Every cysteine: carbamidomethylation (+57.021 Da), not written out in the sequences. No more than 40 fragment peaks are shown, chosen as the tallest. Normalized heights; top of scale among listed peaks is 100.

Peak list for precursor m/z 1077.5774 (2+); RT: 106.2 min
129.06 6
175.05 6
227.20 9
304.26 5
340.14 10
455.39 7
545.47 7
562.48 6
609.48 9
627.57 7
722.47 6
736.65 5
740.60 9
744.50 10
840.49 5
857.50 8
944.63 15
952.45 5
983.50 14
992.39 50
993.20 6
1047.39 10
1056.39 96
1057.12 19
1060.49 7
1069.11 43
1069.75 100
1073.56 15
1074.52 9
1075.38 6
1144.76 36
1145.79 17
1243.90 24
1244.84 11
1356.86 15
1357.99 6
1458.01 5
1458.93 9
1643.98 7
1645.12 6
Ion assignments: 175.05: y1 +R, 304.26: y2 +E, 545.47: y4 +QL, 744.50: y6 +AQ, 857.50: y7 +I, 944.63: y8 +S, 1073.56: y9 +E, 1144.76: y10 +A, 1243.90: y11 +V, 1356.86: y12 +L, 1458.01: y13 +T, 1643.98: y15 +DA, 992.39: y18++ +PEI, 840.49: y7-NH3, 609.48: b5-NH3, 1074.52: y9 isotope, 1145.79: y10 isotope, 1244.84: y11 isotope, 1357.99: y12 isotope, 1645.12: y15 isotope
First choice: (carb)-KPEIDATLVAESIAQQLER (confidence 0.75)
Precursor neutral mass: 2153.140 Da

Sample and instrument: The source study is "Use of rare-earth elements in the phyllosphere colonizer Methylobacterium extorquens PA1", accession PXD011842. organism=Methylorubrum extorquens PA1. Sample conditions: strain: PA1; material: bacterial cells. Proteolysis: trypsin. Mass spectrometer Orbitrap Fusion, fragmentation HCD. Expect fragment mass errors of up to 0.5 m/z.